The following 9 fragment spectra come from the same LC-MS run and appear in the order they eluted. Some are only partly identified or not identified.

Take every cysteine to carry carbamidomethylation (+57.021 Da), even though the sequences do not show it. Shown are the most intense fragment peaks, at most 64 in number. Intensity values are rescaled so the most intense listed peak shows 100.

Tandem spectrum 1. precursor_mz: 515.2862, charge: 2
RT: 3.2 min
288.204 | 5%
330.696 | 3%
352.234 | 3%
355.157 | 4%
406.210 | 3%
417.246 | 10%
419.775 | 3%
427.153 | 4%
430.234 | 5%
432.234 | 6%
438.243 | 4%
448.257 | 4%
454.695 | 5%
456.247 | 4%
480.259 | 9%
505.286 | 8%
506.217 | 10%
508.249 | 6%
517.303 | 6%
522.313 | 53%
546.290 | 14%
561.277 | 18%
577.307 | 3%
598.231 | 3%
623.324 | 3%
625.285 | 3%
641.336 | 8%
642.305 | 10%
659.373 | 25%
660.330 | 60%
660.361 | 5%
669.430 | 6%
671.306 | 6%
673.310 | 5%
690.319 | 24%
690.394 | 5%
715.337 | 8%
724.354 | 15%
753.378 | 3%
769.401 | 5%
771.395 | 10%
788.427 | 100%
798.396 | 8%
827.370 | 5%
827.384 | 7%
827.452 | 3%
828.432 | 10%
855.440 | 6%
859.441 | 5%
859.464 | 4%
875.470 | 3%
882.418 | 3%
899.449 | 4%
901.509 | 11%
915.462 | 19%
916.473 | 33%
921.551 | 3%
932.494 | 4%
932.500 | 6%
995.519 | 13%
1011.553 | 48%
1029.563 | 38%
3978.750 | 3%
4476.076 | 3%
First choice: LGAEHPLHR
Confidence in the match: fairly high, 95%
PTMs: none; Precursor error: +6.1 ppm; Residues the ladder does not order: P6-H8
Assigned peaks:
288.204 | 5% [?]
330.696 | 3% [?]
352.234 | 3% [?]
355.157 | 4% [?]
406.210 | 3% [?]
417.246 | 10% [?]
419.775 | 3% [?]
427.153 | 4% [?]
430.234 | 5% [y7^2]
432.234 | 6% [?]
438.243 | 4% [?]
448.257 | 4% [?]
454.695 | 5% [?]
456.247 | 4% [?]
480.259 | 9% [a5]
505.286 | 8% [y4-NH3]
506.217 | 10% [?]
508.249 | 6% [b5]
517.303 | 6% [?]
522.313 | 53% [y4]
546.290 | 14% [?]
561.277 | 18% [?]
577.307 | 3% [?]
598.231 | 3% [?]
623.324 | 3% [?]
625.285 | 3% [?]
641.336 | 8% [?]
642.305 | 10% [?]
659.373 | 25% [y5]
660.330 | 60% [?]
660.361 | 5% [?]
669.430 | 6% [?]
671.306 | 6% [?]
673.310 | 5% [?]
690.319 | 24% [?]
690.394 | 5% [?]
715.337 | 8% [?]
724.354 | 15% [?]
753.378 | 3% [?]
769.401 | 5% [?]
771.395 | 10% [y6-NH3]
788.427 | 100% [y6]
798.396 | 8% [?]
827.370 | 5% [?]
827.384 | 7% [?]
827.452 | 3% [a8]
828.432 | 10% [?]
855.440 | 6% [b8]
859.441 | 5% [?]
859.464 | 4% [y7]
875.470 | 3% [?]
882.418 | 3% [?]
899.449 | 4% [y8-NH3]
901.509 | 11% [?]
915.462 | 19% [?]
916.473 | 33% [y8]
921.551 | 3% [?]
932.494 | 4% [?]
932.500 | 6% [?]
995.519 | 13% [?]
1011.553 | 48% [?]
1029.563 | 38% [p]
3978.750 | 3% [?]
4476.076 | 3% [?]

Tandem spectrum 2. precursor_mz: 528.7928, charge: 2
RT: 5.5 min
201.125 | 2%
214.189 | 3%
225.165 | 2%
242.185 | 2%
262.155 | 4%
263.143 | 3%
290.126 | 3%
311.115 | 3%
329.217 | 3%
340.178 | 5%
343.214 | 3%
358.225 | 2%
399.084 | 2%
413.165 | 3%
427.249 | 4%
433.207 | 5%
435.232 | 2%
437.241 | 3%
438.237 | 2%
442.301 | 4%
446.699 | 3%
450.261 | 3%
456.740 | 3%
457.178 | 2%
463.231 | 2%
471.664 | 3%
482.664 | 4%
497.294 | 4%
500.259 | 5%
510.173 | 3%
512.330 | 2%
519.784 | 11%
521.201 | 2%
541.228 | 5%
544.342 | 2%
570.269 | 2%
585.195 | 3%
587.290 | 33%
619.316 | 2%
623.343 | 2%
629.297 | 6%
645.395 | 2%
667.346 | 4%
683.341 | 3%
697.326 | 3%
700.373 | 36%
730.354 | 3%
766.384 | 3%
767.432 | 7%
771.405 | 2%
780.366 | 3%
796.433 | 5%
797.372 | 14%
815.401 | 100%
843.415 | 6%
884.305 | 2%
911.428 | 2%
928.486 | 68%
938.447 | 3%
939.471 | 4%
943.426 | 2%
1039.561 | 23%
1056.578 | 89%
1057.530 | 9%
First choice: KLDLSTHSR
Confidence in the match: fairly high, 90%
PTMs: none; Precursor error: -1.2 ppm; Residues the ladder does not order: T6-H7, S8-R9
Assigned peaks:
201.125 | 2% [int(LS)]
214.189 | 3% [a2]
225.165 | 2% [?]
242.185 | 2% [b2]
262.155 | 4% [y2]
263.143 | 3% [?]
290.126 | 3% [?]
311.115 | 3% [?]
329.217 | 3% [a3]
340.178 | 5% [?]
343.214 | 3% [?]
358.225 | 2% [?]
399.084 | 2% [?]
413.165 | 3% [?]
427.249 | 4% [?]
433.207 | 5% [?]
435.232 | 2% [?]
437.241 | 3% [?]
438.237 | 2% [?]
442.301 | 4% [?]
446.699 | 3% [?]
450.261 | 3% [?]
456.740 | 3% [?]
457.178 | 2% [?]
463.231 | 2% [?]
471.664 | 3% [?]
482.664 | 4% [?]
497.294 | 4% [?]
500.259 | 5% [y4]
510.173 | 3% [?]
512.330 | 2% [?]
519.784 | 11% [p-H2O^2]
521.201 | 2% [?]
541.228 | 5% [?]
544.342 | 2% [?]
570.269 | 2% [y5-NH3]
585.195 | 3% [?]
587.290 | 33% [y5]
619.316 | 2% [?]
623.343 | 2% [?]
629.297 | 6% [?]
645.395 | 2% [?]
667.346 | 4% [?]
683.341 | 3% [y6-NH3]
697.326 | 3% [?]
700.373 | 36% [y6]
730.354 | 3% [?]
766.384 | 3% [?]
767.432 | 7% [?]
771.405 | 2% [?]
780.366 | 3% [?]
796.433 | 5% [?]
797.372 | 14% [?]
815.401 | 100% [y7]
843.415 | 6% [?]
884.305 | 2% [?]
911.428 | 2% [?]
928.486 | 68% [y8]
938.447 | 3% [?]
939.471 | 4% [?]
943.426 | 2% [?]
1039.561 | 23% [?]
1056.578 | 89% [p]
1057.530 | 9% [?]

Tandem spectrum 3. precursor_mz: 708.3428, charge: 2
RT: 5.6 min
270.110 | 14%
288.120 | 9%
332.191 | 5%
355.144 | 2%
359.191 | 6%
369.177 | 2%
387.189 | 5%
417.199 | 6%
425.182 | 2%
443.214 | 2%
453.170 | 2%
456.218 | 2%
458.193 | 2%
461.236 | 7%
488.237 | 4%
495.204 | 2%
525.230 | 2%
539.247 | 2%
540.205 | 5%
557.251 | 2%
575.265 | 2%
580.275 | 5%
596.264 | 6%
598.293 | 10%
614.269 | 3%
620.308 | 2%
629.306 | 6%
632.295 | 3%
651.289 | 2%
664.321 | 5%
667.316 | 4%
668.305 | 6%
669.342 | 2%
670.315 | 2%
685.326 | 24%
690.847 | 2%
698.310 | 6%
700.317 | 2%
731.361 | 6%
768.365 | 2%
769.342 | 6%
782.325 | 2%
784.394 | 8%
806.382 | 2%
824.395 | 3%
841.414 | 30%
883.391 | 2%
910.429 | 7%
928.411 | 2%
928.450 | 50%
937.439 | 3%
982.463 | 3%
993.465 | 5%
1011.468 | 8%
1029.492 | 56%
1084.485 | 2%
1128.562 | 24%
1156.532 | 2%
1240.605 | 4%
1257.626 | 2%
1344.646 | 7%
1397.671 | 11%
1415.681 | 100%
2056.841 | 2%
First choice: no peptide assigned

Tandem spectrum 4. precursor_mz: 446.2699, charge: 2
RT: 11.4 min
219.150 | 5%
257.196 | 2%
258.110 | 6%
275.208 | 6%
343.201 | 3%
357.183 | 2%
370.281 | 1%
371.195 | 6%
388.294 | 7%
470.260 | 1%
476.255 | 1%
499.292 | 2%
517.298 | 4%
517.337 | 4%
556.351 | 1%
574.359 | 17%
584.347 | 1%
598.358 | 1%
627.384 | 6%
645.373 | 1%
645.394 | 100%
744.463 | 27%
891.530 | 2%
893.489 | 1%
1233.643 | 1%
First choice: FVAGELKK
Confidence in the match: high, 98%
PTMs: none; Precursor error: +3.0 ppm; Residues the ladder does not order: none
Assigned peaks:
219.150 | 5% [a2]
257.196 | 2% [y2-H2O]
258.110 | 6% [int(AGE)]
275.208 | 6% [y2]
343.201 | 3% [?]
357.183 | 2% [?]
370.281 | 1% [y3-H2O]
371.195 | 6% [int(AGEL)]
388.294 | 7% [y3]
470.260 | 1% [?]
476.255 | 1% [?]
499.292 | 2% [?]
517.298 | 4% [?]
517.337 | 4% [y4]
556.351 | 1% [y5-H2O]
574.359 | 17% [y5]
584.347 | 1% [?]
598.358 | 1% [?]
627.384 | 6% [y6-H2O]
645.373 | 1% [?]
645.394 | 100% [y6]
744.463 | 27% [y7]
891.530 | 2% [p]
893.489 | 1% [?]
1233.643 | 1% [?]

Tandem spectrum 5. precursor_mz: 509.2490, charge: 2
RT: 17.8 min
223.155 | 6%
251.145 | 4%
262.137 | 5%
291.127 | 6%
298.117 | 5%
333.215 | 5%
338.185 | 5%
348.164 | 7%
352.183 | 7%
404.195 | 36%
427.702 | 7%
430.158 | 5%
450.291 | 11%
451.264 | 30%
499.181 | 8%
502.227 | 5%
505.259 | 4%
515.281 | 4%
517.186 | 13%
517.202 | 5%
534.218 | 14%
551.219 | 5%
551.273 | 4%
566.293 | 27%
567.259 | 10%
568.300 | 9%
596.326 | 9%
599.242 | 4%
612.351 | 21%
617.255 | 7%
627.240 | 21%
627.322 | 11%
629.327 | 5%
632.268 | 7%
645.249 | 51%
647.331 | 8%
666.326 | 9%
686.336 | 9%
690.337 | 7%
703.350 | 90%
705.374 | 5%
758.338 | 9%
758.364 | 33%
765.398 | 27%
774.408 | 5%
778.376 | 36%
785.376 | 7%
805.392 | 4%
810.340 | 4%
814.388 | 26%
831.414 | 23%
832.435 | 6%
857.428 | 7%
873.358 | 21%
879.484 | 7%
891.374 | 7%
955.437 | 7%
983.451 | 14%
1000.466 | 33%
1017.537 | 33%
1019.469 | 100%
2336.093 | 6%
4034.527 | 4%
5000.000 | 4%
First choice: WQHDLYR
Confidence in the match: fairly high, 95%
PTMs: none; Precursor error: +0.6 ppm; Residues the ladder does not order: Y6-R7
Assigned peaks:
223.155 | 6% [?]
251.145 | 4% [?]
262.137 | 5% [?]
291.127 | 6% [?]
298.117 | 5% [b2-NH3]
333.215 | 5% [?]
338.185 | 5% [y2]
348.164 | 7% [?]
352.183 | 7% [y5^2]
404.195 | 36% [?]
427.702 | 7% [?]
430.158 | 5% [?]
450.291 | 11% [?]
451.264 | 30% [y3]
499.181 | 8% [?]
502.227 | 5% [?]
505.259 | 4% [?]
515.281 | 4% [?]
517.186 | 13% [?]
517.202 | 5% [?]
534.218 | 14% [?]
551.219 | 5% [?]
551.273 | 4% [?]
566.293 | 27% [y4]
567.259 | 10% [?]
568.300 | 9% [?]
596.326 | 9% [?]
599.242 | 4% [?]
612.351 | 21% [?]
617.255 | 7% [?]
627.240 | 21% [?]
627.322 | 11% [?]
629.327 | 5% [?]
632.268 | 7% [?]
645.249 | 51% [?]
647.331 | 8% [?]
666.326 | 9% [?]
686.336 | 9% [y5-NH3]
690.337 | 7% [?]
703.350 | 90% [y5]
705.374 | 5% [?]
758.338 | 9% [?]
758.364 | 33% [?]
765.398 | 27% [?]
774.408 | 5% [?]
778.376 | 36% [?]
785.376 | 7% [?]
805.392 | 4% [?]
810.340 | 4% [?]
814.388 | 26% [y6-NH3]
831.414 | 23% [y6]
832.435 | 6% [?]
857.428 | 7% [?]
873.358 | 21% [?]
879.484 | 7% [?]
891.374 | 7% [?]
955.437 | 7% [?]
983.451 | 14% [?]
1000.466 | 33% [?]
1017.537 | 33% [?]
1019.469 | 100% [?]
2336.093 | 6% [?]
4034.527 | 4% [?]
5000.000 | 4% [?]

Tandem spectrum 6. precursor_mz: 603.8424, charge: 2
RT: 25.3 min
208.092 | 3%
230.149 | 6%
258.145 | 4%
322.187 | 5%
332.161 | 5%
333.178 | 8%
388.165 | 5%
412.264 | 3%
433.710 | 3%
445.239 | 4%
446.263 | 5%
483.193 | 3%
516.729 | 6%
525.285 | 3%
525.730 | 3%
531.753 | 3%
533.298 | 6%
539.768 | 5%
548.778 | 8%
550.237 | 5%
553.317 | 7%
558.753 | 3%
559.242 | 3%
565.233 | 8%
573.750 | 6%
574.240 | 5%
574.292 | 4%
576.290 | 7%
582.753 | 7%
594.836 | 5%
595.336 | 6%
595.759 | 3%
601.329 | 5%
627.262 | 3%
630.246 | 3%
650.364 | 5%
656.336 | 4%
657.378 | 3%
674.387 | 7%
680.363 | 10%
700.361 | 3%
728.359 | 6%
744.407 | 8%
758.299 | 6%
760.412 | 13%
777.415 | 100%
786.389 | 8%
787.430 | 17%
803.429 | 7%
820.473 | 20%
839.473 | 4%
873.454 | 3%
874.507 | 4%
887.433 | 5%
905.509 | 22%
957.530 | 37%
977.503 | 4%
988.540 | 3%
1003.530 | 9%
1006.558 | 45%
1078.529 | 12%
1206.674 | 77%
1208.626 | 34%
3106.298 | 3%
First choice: LSTKPFADVTK
Confidence in the match: fairly high, 90%
PTMs: none; Precursor error: +3.9 ppm; Residues the ladder does not order: L1-S2, A7-K11
Assigned peaks:
208.092 | 3% [?]
230.149 | 6% [y2-H2O]
258.145 | 4% [y5-H2O^2]
322.187 | 5% [?]
332.161 | 5% [?]
333.178 | 8% [?]
388.165 | 5% [?]
412.264 | 3% [?]
433.710 | 3% [?]
445.239 | 4% [?]
446.263 | 5% [?]
483.193 | 3% [?]
516.729 | 6% [?]
525.285 | 3% [?]
525.730 | 3% [?]
531.753 | 3% [?]
533.298 | 6% [y5]
539.768 | 5% [?]
548.778 | 8% [?]
550.237 | 5% [?]
553.317 | 7% [?]
558.753 | 3% [?]
559.242 | 3% [?]
565.233 | 8% [?]
573.750 | 6% [?]
574.240 | 5% [?]
574.292 | 4% [?]
576.290 | 7% [?]
582.753 | 7% [?]
594.836 | 5% [p-H2O^2]
595.336 | 6% [p-H2O^2 iso1]
595.759 | 3% [?]
601.329 | 5% [?]
627.262 | 3% [?]
630.246 | 3% [?]
650.364 | 5% [?]
656.336 | 4% [?]
657.378 | 3% [?]
674.387 | 7% [b6]
680.363 | 10% [y6]
700.361 | 3% [?]
728.359 | 6% [?]
744.407 | 8% [?]
758.299 | 6% [?]
760.412 | 13% [?]
777.415 | 100% [y7]
786.389 | 8% [?]
787.430 | 17% [?]
803.429 | 7% [?]
820.473 | 20% [?]
839.473 | 4% [?]
873.454 | 3% [?]
874.507 | 4% [?]
887.433 | 5% [?]
905.509 | 22% [y8]
957.530 | 37% [?]
977.503 | 4% [?]
988.540 | 3% [y9-H2O]
1003.530 | 9% [?]
1006.558 | 45% [y9]
1078.529 | 12% [?]
1206.674 | 77% [p]
1208.626 | 34% [?]
3106.298 | 3% [?]

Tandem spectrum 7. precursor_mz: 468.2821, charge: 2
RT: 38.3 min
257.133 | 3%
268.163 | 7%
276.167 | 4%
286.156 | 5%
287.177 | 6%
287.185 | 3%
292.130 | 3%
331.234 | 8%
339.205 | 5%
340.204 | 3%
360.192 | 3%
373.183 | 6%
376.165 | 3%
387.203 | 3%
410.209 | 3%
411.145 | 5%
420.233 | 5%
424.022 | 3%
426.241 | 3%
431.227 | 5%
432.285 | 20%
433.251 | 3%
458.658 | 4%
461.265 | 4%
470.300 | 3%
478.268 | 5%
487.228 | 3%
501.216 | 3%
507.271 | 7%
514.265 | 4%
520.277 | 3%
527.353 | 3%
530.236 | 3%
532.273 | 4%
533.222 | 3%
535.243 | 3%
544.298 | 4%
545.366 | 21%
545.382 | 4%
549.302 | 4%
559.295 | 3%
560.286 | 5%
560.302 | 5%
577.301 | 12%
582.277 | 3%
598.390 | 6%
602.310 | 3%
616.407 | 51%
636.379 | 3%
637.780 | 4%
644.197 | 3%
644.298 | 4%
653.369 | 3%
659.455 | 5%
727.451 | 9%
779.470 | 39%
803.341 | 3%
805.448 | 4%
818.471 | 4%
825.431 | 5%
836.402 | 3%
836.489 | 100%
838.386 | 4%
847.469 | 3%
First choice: VGYALTAIK
Confidence in the match: high, 98%
PTMs: none; Precursor error: +0.9 ppm; Residues the ladder does not order: A7-K9
Assigned peaks:
257.133 | 3% [?]
268.163 | 7% [?]
276.167 | 4% [?]
286.156 | 5% [?]
287.177 | 6% [?]
287.185 | 3% [?]
292.130 | 3% [int(GYA)]
331.234 | 8% [y3]
339.205 | 5% [?]
340.204 | 3% [?]
360.192 | 3% [?]
373.183 | 6% [b4-H2O]
376.165 | 3% [?]
387.203 | 3% [?]
410.209 | 3% [?]
411.145 | 5% [?]
420.233 | 5% [?]
424.022 | 3% [?]
426.241 | 3% [?]
431.227 | 5% [?]
432.285 | 20% [y4]
433.251 | 3% [?]
458.658 | 4% [?]
461.265 | 4% [?]
470.300 | 3% [?]
478.268 | 5% [?]
487.228 | 3% [?]
501.216 | 3% [?]
507.271 | 7% [?]
514.265 | 4% [?]
520.277 | 3% [?]
527.353 | 3% [y5-H2O]
530.236 | 3% [?]
532.273 | 4% [?]
533.222 | 3% [?]
535.243 | 3% [?]
544.298 | 4% [?]
545.366 | 21% [y5]
545.382 | 4% [?]
549.302 | 4% [?]
559.295 | 3% [?]
560.286 | 5% [?]
560.302 | 5% [?]
577.301 | 12% [?]
582.277 | 3% [?]
598.390 | 6% [y6-H2O]
602.310 | 3% [?]
616.407 | 51% [y6]
636.379 | 3% [?]
637.780 | 4% [?]
644.197 | 3% [?]
644.298 | 4% [?]
653.369 | 3% [?]
659.455 | 5% [?]
727.451 | 9% [?]
779.470 | 39% [y7]
803.341 | 3% [?]
805.448 | 4% [?]
818.471 | 4% [y8-H2O]
825.431 | 5% [?]
836.402 | 3% [?]
836.489 | 100% [y8]
838.386 | 4% [?]
847.469 | 3% [?]

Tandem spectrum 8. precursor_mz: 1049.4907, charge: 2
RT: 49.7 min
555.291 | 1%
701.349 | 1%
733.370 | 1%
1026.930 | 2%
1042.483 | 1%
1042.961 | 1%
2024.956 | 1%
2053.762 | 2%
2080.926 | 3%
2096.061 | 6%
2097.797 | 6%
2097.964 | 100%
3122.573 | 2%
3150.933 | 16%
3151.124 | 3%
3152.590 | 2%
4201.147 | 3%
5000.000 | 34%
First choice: KVLCQNYLCGFCPEGPR
Confidence in the match: low, 55%
Assigned peaks:
555.291 | 1% [y5]
701.349 | 1% [?]
733.370 | 1% [?]
1026.930 | 2% [?]
1042.483 | 1% [?]
1042.961 | 1% [?]
2024.956 | 1% [?]
2053.762 | 2% [?]
2080.926 | 3% [?]
2096.061 | 6% [?]
2097.797 | 6% [?]
2097.964 | 100% [p]
3122.573 | 2% [?]
3150.933 | 16% [?]
3151.124 | 3% [?]
3152.590 | 2% [?]
4201.147 | 3% [?]
5000.000 | 34% [?]

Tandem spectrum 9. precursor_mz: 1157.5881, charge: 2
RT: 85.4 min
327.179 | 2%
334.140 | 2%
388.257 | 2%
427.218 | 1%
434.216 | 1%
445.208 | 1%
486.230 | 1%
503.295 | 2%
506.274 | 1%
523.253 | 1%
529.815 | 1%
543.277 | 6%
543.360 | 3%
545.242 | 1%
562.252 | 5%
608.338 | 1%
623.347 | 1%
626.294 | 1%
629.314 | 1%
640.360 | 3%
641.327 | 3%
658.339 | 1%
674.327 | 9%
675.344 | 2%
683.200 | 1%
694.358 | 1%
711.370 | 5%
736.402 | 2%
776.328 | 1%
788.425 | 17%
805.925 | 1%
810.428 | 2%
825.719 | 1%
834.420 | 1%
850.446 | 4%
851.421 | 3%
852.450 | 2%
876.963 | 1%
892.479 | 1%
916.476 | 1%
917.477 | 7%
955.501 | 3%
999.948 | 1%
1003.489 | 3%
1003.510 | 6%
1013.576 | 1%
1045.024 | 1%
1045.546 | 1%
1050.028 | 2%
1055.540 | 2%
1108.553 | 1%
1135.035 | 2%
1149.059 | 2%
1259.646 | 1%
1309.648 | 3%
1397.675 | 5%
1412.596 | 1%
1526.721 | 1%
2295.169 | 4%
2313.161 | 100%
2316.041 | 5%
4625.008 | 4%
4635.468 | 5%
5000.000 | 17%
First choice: GSAPLDVASASVMDNNELALALR
Confidence in the match: low, 60%
Assigned peaks:
327.179 | 2% [?]
334.140 | 2% [?]
388.257 | 2% [?]
427.218 | 1% [?]
434.216 | 1% [?]
445.208 | 1% [?]
486.230 | 1% [?]
503.295 | 2% [?]
506.274 | 1% [?]
523.253 | 1% [b6-H2O]
529.815 | 1% [?]
543.277 | 6% [?]
543.360 | 3% [y5]
545.242 | 1% [?]
562.252 | 5% [?]
608.338 | 1% [?]
623.347 | 1% [?]
626.294 | 1% [?]
629.314 | 1% [?]
640.360 | 3% [?]
641.327 | 3% [?]
658.339 | 1% [?]
674.327 | 9% [?]
675.344 | 2% [?]
683.200 | 1% [?]
694.358 | 1% [?]
711.370 | 5% [b8]
736.402 | 2% [?]
776.328 | 1% [?]
788.425 | 17% [?]
805.925 | 1% [?]
810.428 | 2% [?]
825.719 | 1% [?]
834.420 | 1% [?]
850.446 | 4% [?]
851.421 | 3% [b10-H2O]
852.450 | 2% [?]
876.963 | 1% [?]
892.479 | 1% [?]
916.476 | 1% [?]
917.477 | 7% [?]
955.501 | 3% [?]
999.948 | 1% [?]
1003.489 | 3% [?]
1003.510 | 6% [?]
1013.576 | 1% [y9]
1045.024 | 1% [?]
1045.546 | 1% [?]
1050.028 | 2% [?]
1055.540 | 2% [b12]
1108.553 | 1% [?]
1135.035 | 2% [?]
1149.059 | 2% [?]
1259.646 | 1% [y11]
1309.648 | 3% [?]
1397.675 | 5% [?]
1412.596 | 1% [?]
1526.721 | 1% [?]
2295.169 | 4% [?]
2313.161 | 100% [?]
2316.041 | 5% [?]
4625.008 | 4% [?]
4635.468 | 5% [?]
5000.000 | 17% [?]

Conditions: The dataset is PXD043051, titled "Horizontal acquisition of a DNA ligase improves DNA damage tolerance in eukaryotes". Sample source (organism): Adineta vaga. Recorded for this sample: material: whole animal soluble protein extract. The proteins had been digested by trypsin. Instrument | timsTOF Pro.